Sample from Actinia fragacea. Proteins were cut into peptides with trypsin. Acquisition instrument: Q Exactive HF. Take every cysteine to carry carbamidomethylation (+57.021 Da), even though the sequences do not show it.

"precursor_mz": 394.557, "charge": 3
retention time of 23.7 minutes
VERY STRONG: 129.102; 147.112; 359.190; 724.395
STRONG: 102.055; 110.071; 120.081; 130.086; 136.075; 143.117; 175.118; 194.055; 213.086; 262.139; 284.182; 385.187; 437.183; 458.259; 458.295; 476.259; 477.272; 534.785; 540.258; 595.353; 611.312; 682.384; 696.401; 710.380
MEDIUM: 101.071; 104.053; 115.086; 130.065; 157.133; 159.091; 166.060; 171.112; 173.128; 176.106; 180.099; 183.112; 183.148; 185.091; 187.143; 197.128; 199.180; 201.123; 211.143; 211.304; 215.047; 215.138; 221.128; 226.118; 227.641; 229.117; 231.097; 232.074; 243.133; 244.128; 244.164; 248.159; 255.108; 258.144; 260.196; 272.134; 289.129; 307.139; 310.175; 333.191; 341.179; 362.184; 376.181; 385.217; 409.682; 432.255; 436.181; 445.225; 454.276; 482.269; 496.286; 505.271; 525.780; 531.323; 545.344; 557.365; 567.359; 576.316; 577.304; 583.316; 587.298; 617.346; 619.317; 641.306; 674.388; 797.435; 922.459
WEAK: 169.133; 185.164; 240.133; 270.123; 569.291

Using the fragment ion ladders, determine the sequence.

A precursor at m/z 394.557 with charge 3+ means a neutral mass of 1180.649 Da.

y ions in order from the C-terminus, measured from water plus a proton (19.018):
y1 147.112: +128.094 = K
y2 262.139: +115.027 = D
y3 359.190: +97.051 = P
y4 458.259: +99.069 = V
y5 587.298: +129.039 = E
y7 797.435: +210.137 = possibly L/I + P (order not shown)
From the last y ion up to MH+: 384.22 = a gap of unknown composition

With a proton (1.007) as the starting point, the b ladder from the N-terminus reads:
b2 229.117: +228.110 = possibly D + L/I, or E + V, or M + P (order not shown)
b3 385.217: +156.100 = R
b4 482.269: +97.052 = P
b5 595.353: +113.084 = L/I
b6 724.395: +129.042 = E

Putting the steps together: [gap 228.110]RPLEVPDK. This is not a full sequence. L is written for L/I.

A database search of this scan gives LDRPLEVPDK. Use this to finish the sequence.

LD accounts for the 228.110 gap (calc. 228.111).
The peptide's calculated mass is 1180.645 Da.

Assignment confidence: 99%
Fragment annotation:
y3	359.190
y1	147.112
y1-H2O	129.102
b6	724.395
y1-NH3	130.086
y2	262.139
y9++	534.785
b5	595.353
y8++	477.272
E immonium	102.055
a6	696.401
y4	458.259
a2	201.123
b3	385.217
y3++	180.099
a5	567.359
internal RPLE	496.286
y3-H2O	341.179
b4	482.269
a4	454.276
y9-H2O++	525.780
b2	229.117
y2-H2O	244.128
y7	797.435
y5	587.298
y5-H2O	569.291